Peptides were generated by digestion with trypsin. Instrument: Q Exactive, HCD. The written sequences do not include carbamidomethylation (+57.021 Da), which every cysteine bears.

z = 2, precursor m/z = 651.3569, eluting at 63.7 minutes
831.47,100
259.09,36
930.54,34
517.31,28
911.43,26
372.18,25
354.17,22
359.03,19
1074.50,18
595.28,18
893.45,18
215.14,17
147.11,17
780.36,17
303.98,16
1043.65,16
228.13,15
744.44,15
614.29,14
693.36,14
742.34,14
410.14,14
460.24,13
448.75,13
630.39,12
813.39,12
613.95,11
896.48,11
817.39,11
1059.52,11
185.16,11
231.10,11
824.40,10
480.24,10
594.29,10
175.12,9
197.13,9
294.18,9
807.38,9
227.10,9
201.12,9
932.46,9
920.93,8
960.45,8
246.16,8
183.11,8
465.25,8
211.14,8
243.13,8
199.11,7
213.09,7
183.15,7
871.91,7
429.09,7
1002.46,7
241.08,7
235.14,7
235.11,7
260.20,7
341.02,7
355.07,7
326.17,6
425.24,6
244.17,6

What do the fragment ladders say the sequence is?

Taking the precursor at m/z 651.3569 with its charge of 2+, we get a neutral mass of 1300.699 Da.

y ladder (C-terminus first), start = water + proton (19.018):
y1 175.12: +156.10 = R
y2 246.16: +71.04 = A
y ion 517.31: +271.15 = a gap (residues unknown)
y ion 630.39: +113.08 = L/I
y ion 744.44: +114.05 = N
y ion 831.47: +87.03 = S
y ion 930.54: +99.07 = V
The last y ion falls 371.17 short of MH+, which corresponds to a gap (residues unknown)

b series, N-terminal residue first, counted from a proton (1.007):
b2 259.09: +258.08 = perhaps E + E
b3 372.18: +113.09 = L/I

Combined: <gap 258.08>LVSNL<gap 271.15>AR. These steps give only the mass of each gap. L = Leu or Ile.

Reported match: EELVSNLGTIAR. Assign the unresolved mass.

EE weighs 258.085, for the gap of 258.08.
GTI weighs 271.153, for the gap of 271.15.
The peptide's calculated mass is 1300.699 Da.

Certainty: 0.99
Annotation: y_8+ 831.47, b_2+ 259.09, y_9+ 930.54, y_5+ 517.31, b_3+ 372.18, b_3-H2O+ 354.17, y_7+ 744.44, y_6+ 630.39, a_2+ 231.10, y_1+ 175.12, y_2+ 246.16, b_2-H2O+ 241.08